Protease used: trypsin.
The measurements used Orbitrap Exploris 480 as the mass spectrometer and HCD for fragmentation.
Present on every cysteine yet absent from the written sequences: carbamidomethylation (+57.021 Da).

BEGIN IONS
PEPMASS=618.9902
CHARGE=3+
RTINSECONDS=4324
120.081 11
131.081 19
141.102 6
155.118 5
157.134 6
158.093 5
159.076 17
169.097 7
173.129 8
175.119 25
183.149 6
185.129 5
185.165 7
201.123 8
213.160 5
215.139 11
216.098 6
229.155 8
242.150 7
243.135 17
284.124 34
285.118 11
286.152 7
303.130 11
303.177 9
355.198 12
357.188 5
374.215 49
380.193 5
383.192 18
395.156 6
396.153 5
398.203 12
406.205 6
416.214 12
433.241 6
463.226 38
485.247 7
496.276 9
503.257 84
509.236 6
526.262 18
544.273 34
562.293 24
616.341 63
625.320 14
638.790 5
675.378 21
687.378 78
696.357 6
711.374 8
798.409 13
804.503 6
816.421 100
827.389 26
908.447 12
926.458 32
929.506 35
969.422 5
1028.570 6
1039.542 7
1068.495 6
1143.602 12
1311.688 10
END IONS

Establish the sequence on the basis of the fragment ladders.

Precursor at m/z 618.9902 and 3+, hence neutral mass 1853.949 Da.

Series: y; read from: C-terminus; start: water plus a proton (19.018):
y1 175.119: +156.101 = R
y2 303.177: +128.058 = Q
y3 374.215: +71.038 = A
y4 503.257: +129.042 = E
y5 616.341: +113.084 = L/I
y6 687.378: +71.037 = A
y7 816.421: +129.043 = E
y8 929.506: +113.085 = L/I
y9 1028.570: +99.064 = V
y10 1143.602: +115.032 = D
y12 1311.688: +168.086 = maybe A + P; order not shown
From the end of the y ladder to the whole peptide (MH+): 543.27 = unidentified residues

b series, N-terminal residue first, counted from a proton (1.007):
b2 159.076: +158.069 = maybe A + S, or G + T; order not shown
b3 216.098: +57.022 = G
b4 303.130: +87.032 = S
b5 416.214: +113.084 = L/I
b6 544.273: +128.059 = Q
b 827.389: +283.116 = maybe P + W; order not shown
b 926.458: +99.069 = V
b 1039.542: +113.084 = L/I

Reading, N- to C-terminus: [gap 158.069]GSLQ[gap 168.086]DVLEALEAQR (unresolved stretches are given as masses). Read L as L or I.

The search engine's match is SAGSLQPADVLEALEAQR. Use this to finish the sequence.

SA accounts for the 158.069 gap (calc. 158.069).
PA accounts for the 168.086 gap (calc. 168.090).
Its calculated mass is 1853.948 Da, and the precursor gives 1853.949.

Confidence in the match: 0.99
Labelled peaks: {"a2": 131.08, "internal-PA-CO": 141.10, "internal-AL-CO": 157.13, "y1-NH3": 158.09, "b2": 159.08, "internal-PA": 169.10, "internal-SL-CO": 173.13, "y1": 175.12, "internal-AL": 185.13, "internal-VL-CO": 185.17, "internal-SL": 201.12, "internal-VL": 213.16, "internal-LE-CO": 215.14, "b3": 216.10, "internal-LQ": 242.15, "internal-LE": 243.14, "internal-PAD": 284.12, "b4-H2O": 285.12, "y2-NH3": 286.15, "b4": 303.13, "y2": 303.18, "y3-NH3": 357.19, "y3": 374.22, "internal-PADV": 383.19, "b5-H2O": 398.20, "b5": 416.21, "y4-H2O": 485.25, "internal-PADVL": 496.28, "y4": 503.26, "b6-H2O": 526.26, "b6": 544.27, "y5": 616.34, "internal-PADVLE": 625.32, "y6": 687.38, "y13-H2O²⁺": 711.37, "y7-H2O": 798.41, "y7": 816.42, "b9": 827.39, "b10-H2O": 908.45, "b10": 926.46, "y8": 929.51, "y9": 1028.57, "b11": 1039.54, "y10": 1143.60, "y12": 1311.69}